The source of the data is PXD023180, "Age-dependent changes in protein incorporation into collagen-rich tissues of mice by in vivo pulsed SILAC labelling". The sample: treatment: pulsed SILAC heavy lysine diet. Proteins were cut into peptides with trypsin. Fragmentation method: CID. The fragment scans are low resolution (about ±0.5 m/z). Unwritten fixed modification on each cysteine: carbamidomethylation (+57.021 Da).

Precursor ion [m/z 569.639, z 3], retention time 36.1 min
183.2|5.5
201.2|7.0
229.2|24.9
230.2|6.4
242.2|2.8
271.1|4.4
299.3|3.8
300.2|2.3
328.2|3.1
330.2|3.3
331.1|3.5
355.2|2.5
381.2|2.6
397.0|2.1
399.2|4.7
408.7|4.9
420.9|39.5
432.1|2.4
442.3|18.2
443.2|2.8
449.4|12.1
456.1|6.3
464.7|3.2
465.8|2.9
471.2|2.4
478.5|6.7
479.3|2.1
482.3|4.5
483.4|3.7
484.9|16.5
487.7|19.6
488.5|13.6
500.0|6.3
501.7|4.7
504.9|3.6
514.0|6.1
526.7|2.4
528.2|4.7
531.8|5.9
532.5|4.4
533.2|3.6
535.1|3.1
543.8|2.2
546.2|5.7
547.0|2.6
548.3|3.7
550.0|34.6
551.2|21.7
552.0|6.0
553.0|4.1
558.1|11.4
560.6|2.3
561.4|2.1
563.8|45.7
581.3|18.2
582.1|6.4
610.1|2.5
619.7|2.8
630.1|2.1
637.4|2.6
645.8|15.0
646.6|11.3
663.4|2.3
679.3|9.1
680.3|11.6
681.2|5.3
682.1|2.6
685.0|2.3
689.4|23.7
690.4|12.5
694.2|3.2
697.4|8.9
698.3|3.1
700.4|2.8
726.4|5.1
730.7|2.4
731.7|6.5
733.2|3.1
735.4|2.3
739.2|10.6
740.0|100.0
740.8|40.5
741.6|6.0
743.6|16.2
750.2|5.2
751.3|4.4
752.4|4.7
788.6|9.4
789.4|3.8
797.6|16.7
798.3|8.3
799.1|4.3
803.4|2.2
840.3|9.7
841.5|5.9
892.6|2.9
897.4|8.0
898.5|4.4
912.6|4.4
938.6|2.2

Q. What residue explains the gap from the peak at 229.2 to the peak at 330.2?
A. For a gap of 101.0, the match is threonine (T), with residue mass 101.0.

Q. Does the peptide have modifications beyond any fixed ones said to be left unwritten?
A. Yes, the peptide is modified: a heavy SILAC label on K11 and a heavy SILAC label on K15.

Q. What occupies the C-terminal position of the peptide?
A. Residue: lysine (K).

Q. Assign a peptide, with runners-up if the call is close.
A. LDTSEVVFNTK(+6)EQGK(+6) [99%]

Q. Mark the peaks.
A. 581.3 [y10(2+)] | 645.8 [y11(2+)] | 689.4 [y12(2+)] | 740.0 [y13(2+)] | 797.6 [y14(2+)] | 229.2 [b2] | 330.2 [b3] | 546.2 [b5] | 680.3 [y12-18(2+)] | 788.6 [y14-18(2+)] | 563.8 [precursor-18(3+)]

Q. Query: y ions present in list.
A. y10, y11, y12, y13 and y14.

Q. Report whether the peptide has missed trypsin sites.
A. None were missed.

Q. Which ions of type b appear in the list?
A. b2, b3 and b5.

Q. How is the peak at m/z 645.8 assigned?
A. The signal at m/z 645.8 corresponds to y11(2+), namely the last 11 residues (EVVFNTKEQGK), charge 2+.